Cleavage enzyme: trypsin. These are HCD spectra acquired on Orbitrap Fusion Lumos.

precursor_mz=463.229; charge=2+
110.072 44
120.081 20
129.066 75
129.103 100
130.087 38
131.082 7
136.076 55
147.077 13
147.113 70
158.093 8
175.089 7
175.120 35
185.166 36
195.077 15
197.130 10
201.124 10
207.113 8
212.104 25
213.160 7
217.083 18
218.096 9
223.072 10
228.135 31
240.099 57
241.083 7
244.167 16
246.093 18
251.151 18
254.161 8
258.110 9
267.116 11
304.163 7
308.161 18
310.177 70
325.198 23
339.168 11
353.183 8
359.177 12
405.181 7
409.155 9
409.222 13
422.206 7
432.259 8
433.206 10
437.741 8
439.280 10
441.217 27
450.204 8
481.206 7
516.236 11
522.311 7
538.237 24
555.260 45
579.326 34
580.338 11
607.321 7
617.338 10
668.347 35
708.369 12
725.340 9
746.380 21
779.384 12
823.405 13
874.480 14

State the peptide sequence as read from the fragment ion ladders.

A precursor at m/z 463.229 with charge 2+ means a neutral mass of 924.443 Da.

y series from the C-terminal end, starting value H2O + H+ (19.018):
y1 147.113: +128.095 = K
y2 310.177: +163.064 = Y
y3 441.217: +131.040 = M
y4 555.260: +114.043 = N
y5 668.347: +113.087 = L/I
How far from the last y ion to MH+? 257.10 = a gap that fits A + W, or E + Q (order open)

That gives [257.10 Da]LNMYK; these steps do not settle the rest. I and L are not distinguished.

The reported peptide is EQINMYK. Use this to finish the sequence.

257.10 = EQ (calculated 257.101)
Its calculated mass is 924.438 Da, and the precursor gives 924.443.

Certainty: 99%
Interpreted peaks: 129.103: y1-H2O, 130.087: y1-NH3, 136.076: imm Y, 147.113: y1, 240.099: b2-H2O, 241.083: b2-NH3, 258.110: b2, 310.177: y2, 353.183: b3-H2O, 359.177: int. INM, 409.155: int. NMY, 441.217: y3, 538.237: y4-NH3, 555.260: y4, 668.347: y5, 779.384: y6-NH3